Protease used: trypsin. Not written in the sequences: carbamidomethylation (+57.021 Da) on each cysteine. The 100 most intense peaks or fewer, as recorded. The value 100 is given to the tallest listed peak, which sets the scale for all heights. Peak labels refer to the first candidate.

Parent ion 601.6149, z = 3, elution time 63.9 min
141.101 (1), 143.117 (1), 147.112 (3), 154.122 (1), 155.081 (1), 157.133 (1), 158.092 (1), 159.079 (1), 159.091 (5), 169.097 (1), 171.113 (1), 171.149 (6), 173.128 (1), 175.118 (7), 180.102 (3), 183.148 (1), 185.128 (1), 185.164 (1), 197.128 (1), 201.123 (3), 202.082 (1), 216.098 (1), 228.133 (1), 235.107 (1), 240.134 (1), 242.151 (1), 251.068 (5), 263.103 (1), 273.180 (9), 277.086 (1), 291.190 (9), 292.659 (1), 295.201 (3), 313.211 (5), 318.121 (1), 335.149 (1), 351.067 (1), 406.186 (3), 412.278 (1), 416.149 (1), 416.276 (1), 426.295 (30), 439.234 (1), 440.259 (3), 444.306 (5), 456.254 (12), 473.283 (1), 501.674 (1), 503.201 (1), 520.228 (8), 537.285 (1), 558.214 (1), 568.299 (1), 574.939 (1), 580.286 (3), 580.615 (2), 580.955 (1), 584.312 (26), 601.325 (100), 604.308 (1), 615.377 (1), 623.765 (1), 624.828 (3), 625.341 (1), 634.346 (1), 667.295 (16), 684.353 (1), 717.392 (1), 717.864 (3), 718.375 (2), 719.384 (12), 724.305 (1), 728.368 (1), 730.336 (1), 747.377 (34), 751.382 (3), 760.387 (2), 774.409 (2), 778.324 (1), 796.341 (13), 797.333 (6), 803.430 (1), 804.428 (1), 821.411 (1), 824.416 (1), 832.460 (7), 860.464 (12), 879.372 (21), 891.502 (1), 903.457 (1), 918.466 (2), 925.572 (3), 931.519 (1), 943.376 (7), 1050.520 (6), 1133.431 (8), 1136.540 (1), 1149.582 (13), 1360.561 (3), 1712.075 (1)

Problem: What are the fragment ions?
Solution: y1 at 175.118; y2 at 335.149; y3 at 406.186; y4 at 520.228; y5 at 667.295; y6 at 796.341; y7 at 943.376; b4 at 456.254; b5 at 584.312; b5^2 at 292.659; b6 at 747.377; b7 at 860.464; b9 at 1136.540; y1-NH3 at 158.092; y2-NH3 at 318.121; y4-NH3 at 503.201; y6-H2O at 778.324; y7-CH4SO at 879.372; b4-NH3 at 439.234; a6 at 719.384; a7 at 832.460; precursor-CH4SO^3 at 580.286; precursor-CH4SO^3 isotope at 580.615; precursor-CH4SO^3 2nd isotope at 580.955

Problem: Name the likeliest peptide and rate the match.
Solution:
#1 RALDQYLM[Oxidation]EFNACR 99%

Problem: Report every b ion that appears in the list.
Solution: b4, b5, b6, b7 and b9.

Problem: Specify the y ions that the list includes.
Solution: y1, y2, y3, y4, y5, y6 and y7.